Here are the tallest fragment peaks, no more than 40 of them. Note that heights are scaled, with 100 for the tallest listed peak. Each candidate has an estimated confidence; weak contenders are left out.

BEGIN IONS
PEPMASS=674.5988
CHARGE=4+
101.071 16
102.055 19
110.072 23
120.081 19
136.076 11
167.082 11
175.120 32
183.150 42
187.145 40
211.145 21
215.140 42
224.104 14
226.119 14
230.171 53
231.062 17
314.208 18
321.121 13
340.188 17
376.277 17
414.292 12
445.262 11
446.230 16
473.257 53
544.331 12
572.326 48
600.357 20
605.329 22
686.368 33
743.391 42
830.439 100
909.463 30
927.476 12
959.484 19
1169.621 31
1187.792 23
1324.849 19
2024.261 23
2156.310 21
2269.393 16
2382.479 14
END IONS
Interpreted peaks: y7 at 830.44 | cleaved tag at 230.17 | b3 at 473.26 | b4 at 572.33 | b6 at 743.39 | internal-PI-CO at 183.15 | b5 at 686.37 | y1 at 175.12 | y10 at 1169.62 | b8-H2O at 909.46 | y5 at 605.33 | internal-PI at 211.15 | y8 at 959.48 | imm E at 102.06 | internal-PIE at 340.19 | imm Q at 101.07 | internal-PQ at 226.12 | b8 at 927.48 | a4 at 544.33 | a3 at 445.26
Leading candidate: [TMT6plex]-DGAVNGPSVVGDQTPIEPQTSIER
Estimated confidence: 0.90
PTMs: a TMT 6/10/11-plex tag on the N-terminus
Elemental formula: C111[13C]4H188N31[15N]O42
Theoretical neutral mass: 2694.3663 Da
Precursor error: -0.1 ppm
Cleavages seen: 10 of 23
Species: Homo sapiens

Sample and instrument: The sample is from Homo sapiens. The sample: strain: iPSC line with NKX2-1 GFP and SFTPC tdTomato reporters; material: iPSC-derived alveolar epithelial type 2 cells; genotype: doxycycline-inducible KRAS G12D in AAVS1; extract: whole proteome; tmt mix: doxycycline vs vehicle. Peptides were produced with trypsin as the protease. MS instrument: Q Exactive HF-X. Multiply charged fragments may be listed at their singly charged m/z, since the data were charge-deconvoluted.